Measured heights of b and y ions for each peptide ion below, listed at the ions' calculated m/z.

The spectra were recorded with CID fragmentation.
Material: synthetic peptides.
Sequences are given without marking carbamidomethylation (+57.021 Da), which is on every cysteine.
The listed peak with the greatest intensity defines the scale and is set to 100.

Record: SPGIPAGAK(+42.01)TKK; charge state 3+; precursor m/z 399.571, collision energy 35
peak_mz = 185.09; rel_int = 9; annotation = b2
peak_mz = 242.11; rel_int = 3; annotation = b3
peak_mz = 337.71; rel_int = 3; annotation = y6++
peak_mz = 355.20; rel_int = 9; annotation = b4
peak_mz = 421.76; rel_int = 69; annotation = y8++
peak_mz = 478.30; rel_int = 11; annotation = y9++
peak_mz = 506.81; rel_int = 100; annotation = y10++
peak_mz = 546.36; rel_int = 3; annotation = y4
peak_mz = 555.34; rel_int = 8; annotation = y11++
peak_mz = 674.42; rel_int = 1; annotation = y6

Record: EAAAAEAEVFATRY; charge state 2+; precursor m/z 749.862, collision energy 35
peak_mz = 338.18; rel_int = 8; annotation = y2
peak_mz = 343.16; rel_int = 3; annotation = b4
peak_mz = 414.20; rel_int = 3; annotation = b5
peak_mz = 439.23; rel_int = 11; annotation = y3
peak_mz = 510.27; rel_int = 17; annotation = y4
peak_mz = 543.24; rel_int = 6; annotation = b6
peak_mz = 614.28; rel_int = 14; annotation = b7
peak_mz = 657.34; rel_int = 22; annotation = y5
peak_mz = 659.33; rel_int = 100; annotation = b13++
peak_mz = 756.40; rel_int = 6; annotation = y6
peak_mz = 842.39; rel_int = 19; annotation = b9
peak_mz = 885.45; rel_int = 11; annotation = y7
peak_mz = 956.48; rel_int = 11; annotation = y8
peak_mz = 989.46; rel_int = 17; annotation = b10
peak_mz = 1060.49; rel_int = 17; annotation = b11
peak_mz = 1085.53; rel_int = 11; annotation = y9
peak_mz = 1156.56; rel_int = 8; annotation = y10
peak_mz = 1161.54; rel_int = 8; annotation = b12

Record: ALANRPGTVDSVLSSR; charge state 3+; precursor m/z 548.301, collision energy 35
peak_mz = 185.13; rel_int = 4; annotation = b2
peak_mz = 262.15; rel_int = 2; annotation = y2
peak_mz = 349.18; rel_int = 9; annotation = y3
peak_mz = 391.22; rel_int = 1; annotation = b8++
peak_mz = 431.74; rel_int = 3; annotation = y8++
peak_mz = 440.75; rel_int = 6; annotation = b9++
peak_mz = 462.27; rel_int = 27; annotation = y4
peak_mz = 498.27; rel_int = 6; annotation = b10++
peak_mz = 526.31; rel_int = 4; annotation = b5
peak_mz = 541.78; rel_int = 4; annotation = b11++
peak_mz = 559.30; rel_int = 3; annotation = y11++
peak_mz = 561.34; rel_int = 3; annotation = y5
peak_mz = 591.32; rel_int = 19; annotation = b12++
peak_mz = 637.35; rel_int = 2; annotation = y12++
peak_mz = 648.37; rel_int = 17; annotation = y6
peak_mz = 691.38; rel_int = 4; annotation = b14++
peak_mz = 694.37; rel_int = 12; annotation = y13++
peak_mz = 729.89; rel_int = 100; annotation = y14++
peak_mz = 763.39; rel_int = 8; annotation = y7
peak_mz = 781.43; rel_int = 1; annotation = b8
peak_mz = 786.43; rel_int = 1; annotation = y15++
peak_mz = 880.50; rel_int = 1; annotation = b9

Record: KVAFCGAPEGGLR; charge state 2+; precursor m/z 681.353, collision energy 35
peak_mz = 228.17; rel_int = 4; annotation = b2
peak_mz = 288.20; rel_int = 2; annotation = y2
peak_mz = 299.21; rel_int = 6; annotation = b3
peak_mz = 345.22; rel_int = 3; annotation = y3
peak_mz = 378.70; rel_int = 7; annotation = y8++
peak_mz = 402.25; rel_int = 36; annotation = y4
peak_mz = 446.28; rel_int = 11; annotation = b4
peak_mz = 458.72; rel_int = 6; annotation = y9++
peak_mz = 531.29; rel_int = 3; annotation = y5
peak_mz = 532.25; rel_int = 7; annotation = y10++
peak_mz = 567.77; rel_int = 2; annotation = y11++
peak_mz = 594.30; rel_int = 1; annotation = b12++
peak_mz = 606.31; rel_int = 19; annotation = b5
peak_mz = 617.31; rel_int = 9; annotation = y12++
peak_mz = 628.34; rel_int = 96; annotation = y6
peak_mz = 663.33; rel_int = 24; annotation = b6
peak_mz = 699.38; rel_int = 17; annotation = y7
peak_mz = 734.37; rel_int = 40; annotation = b7
peak_mz = 756.40; rel_int = 78; annotation = y8
peak_mz = 831.42; rel_int = 1; annotation = b8
peak_mz = 916.43; rel_int = 90; annotation = y9
peak_mz = 960.46; rel_int = 27; annotation = b9
peak_mz = 1017.48; rel_int = 2; annotation = b10
peak_mz = 1063.50; rel_int = 57; annotation = y10
peak_mz = 1074.50; rel_int = 2; annotation = b11
peak_mz = 1134.54; rel_int = 100; annotation = y11
peak_mz = 1187.59; rel_int = 6; annotation = b12
peak_mz = 1233.60; rel_int = 31; annotation = y12

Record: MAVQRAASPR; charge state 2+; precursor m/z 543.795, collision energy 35
peak_mz = 175.12; rel_int = 41; annotation = y1
peak_mz = 203.08; rel_int = 34; annotation = b2
peak_mz = 251.14; rel_int = 4; annotation = y5++
peak_mz = 272.17; rel_int = 31; annotation = y2
peak_mz = 302.15; rel_int = 20; annotation = b3
peak_mz = 329.19; rel_int = 8; annotation = y6++
peak_mz = 359.20; rel_int = 34; annotation = y3
peak_mz = 393.22; rel_int = 10; annotation = y7++
peak_mz = 408.21; rel_int = 1; annotation = b8++
peak_mz = 430.24; rel_int = 42; annotation = y4
peak_mz = 442.76; rel_int = 17; annotation = y8++
peak_mz = 456.74; rel_int = 2; annotation = b9++
peak_mz = 478.28; rel_int = 16; annotation = y9++
peak_mz = 501.28; rel_int = 100; annotation = y5
peak_mz = 586.31; rel_int = 31; annotation = b5
peak_mz = 657.38; rel_int = 18; annotation = y6
peak_mz = 728.39; rel_int = 52; annotation = b7
peak_mz = 785.44; rel_int = 10; annotation = y7
peak_mz = 815.42; rel_int = 99; annotation = b8
peak_mz = 884.51; rel_int = 3; annotation = y8
peak_mz = 912.47; rel_int = 19; annotation = b9

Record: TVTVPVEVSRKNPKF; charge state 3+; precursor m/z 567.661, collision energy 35
peak_mz = 201.12; rel_int = 12; annotation = b2
peak_mz = 302.17; rel_int = 2; annotation = b3
peak_mz = 650.87; rel_int = 40; annotation = y11++
peak_mz = 700.41; rel_int = 8; annotation = y12++
peak_mz = 750.93; rel_int = 100; annotation = y13++

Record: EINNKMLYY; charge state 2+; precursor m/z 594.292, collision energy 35
peak_mz = 182.08; rel_int = 29; annotation = y1
peak_mz = 243.13; rel_int = 15; annotation = b2
peak_mz = 300.16; rel_int = 2; annotation = b5++
peak_mz = 345.14; rel_int = 100; annotation = y2
peak_mz = 357.18; rel_int = 13; annotation = b3
peak_mz = 422.22; rel_int = 2; annotation = b7++
peak_mz = 458.23; rel_int = 7; annotation = y3
peak_mz = 471.22; rel_int = 7; annotation = b4
peak_mz = 473.23; rel_int = 12; annotation = y7++
peak_mz = 503.75; rel_int = 76; annotation = b8++
peak_mz = 529.77; rel_int = 2; annotation = y8++
peak_mz = 717.36; rel_int = 7; annotation = y5
peak_mz = 730.36; rel_int = 8; annotation = b6
peak_mz = 831.41; rel_int = 5; annotation = y6
peak_mz = 843.44; rel_int = 75; annotation = b7
peak_mz = 945.45; rel_int = 25; annotation = y7
peak_mz = 1006.50; rel_int = 66; annotation = b8

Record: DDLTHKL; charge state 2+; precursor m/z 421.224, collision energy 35
peak_mz = 132.10; rel_int = 9; annotation = y1
peak_mz = 231.06; rel_int = 39; annotation = b2
peak_mz = 260.20; rel_int = 37; annotation = y2
peak_mz = 306.20; rel_int = 56; annotation = y5++
peak_mz = 344.15; rel_int = 9; annotation = b3
peak_mz = 355.68; rel_int = 26; annotation = b6++
peak_mz = 363.71; rel_int = 100; annotation = y6++
peak_mz = 397.26; rel_int = 39; annotation = y3
peak_mz = 445.19; rel_int = 9; annotation = b4
peak_mz = 498.30; rel_int = 75; annotation = y4
peak_mz = 582.25; rel_int = 30; annotation = b5
peak_mz = 611.39; rel_int = 54; annotation = y5
peak_mz = 710.35; rel_int = 33; annotation = b6
peak_mz = 726.41; rel_int = 5; annotation = y6

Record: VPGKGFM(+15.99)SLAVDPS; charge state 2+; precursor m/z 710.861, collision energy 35
peak_mz = 203.10; rel_int = 10; annotation = y2
peak_mz = 318.13; rel_int = 19; annotation = y3
peak_mz = 382.24; rel_int = 2; annotation = b4
peak_mz = 417.20; rel_int = 2; annotation = y4
peak_mz = 439.27; rel_int = 1; annotation = b5
peak_mz = 467.25; rel_int = 2; annotation = b9++
peak_mz = 488.24; rel_int = 6; annotation = y5
peak_mz = 502.77; rel_int = 8; annotation = b10++
peak_mz = 552.30; rel_int = 9; annotation = b11++
peak_mz = 586.33; rel_int = 5; annotation = b6
peak_mz = 601.32; rel_int = 9; annotation = y6
peak_mz = 609.81; rel_int = 92; annotation = b12++
peak_mz = 612.80; rel_int = 3; annotation = y12++
peak_mz = 658.34; rel_int = 43; annotation = b13++
peak_mz = 661.33; rel_int = 17; annotation = y13++
peak_mz = 688.35; rel_int = 9; annotation = y7
peak_mz = 733.37; rel_int = 5; annotation = b7
peak_mz = 820.40; rel_int = 3; annotation = b8
peak_mz = 835.39; rel_int = 2; annotation = y8
peak_mz = 933.49; rel_int = 17; annotation = b9
peak_mz = 1004.52; rel_int = 15; annotation = b10
peak_mz = 1039.48; rel_int = 5; annotation = y10
peak_mz = 1103.59; rel_int = 57; annotation = b11
peak_mz = 1218.62; rel_int = 100; annotation = b12
peak_mz = 1224.59; rel_int = 2; annotation = y12

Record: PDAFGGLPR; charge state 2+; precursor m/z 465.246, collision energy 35
peak_mz = 175.12; rel_int = 2; annotation = y1
peak_mz = 213.09; rel_int = 33; annotation = b2
peak_mz = 272.17; rel_int = 16; annotation = y2
peak_mz = 284.12; rel_int = 31; annotation = b3
peak_mz = 385.26; rel_int = 19; annotation = y3
peak_mz = 431.19; rel_int = 24; annotation = b4
peak_mz = 442.28; rel_int = 20; annotation = y4
peak_mz = 488.21; rel_int = 4; annotation = b5
peak_mz = 499.30; rel_int = 100; annotation = y5
peak_mz = 545.24; rel_int = 2; annotation = b6
peak_mz = 646.37; rel_int = 50; annotation = y6
peak_mz = 658.32; rel_int = 8; annotation = b7
peak_mz = 717.40; rel_int = 62; annotation = y7
peak_mz = 755.37; rel_int = 1; annotation = b8
peak_mz = 832.43; rel_int = 21; annotation = y8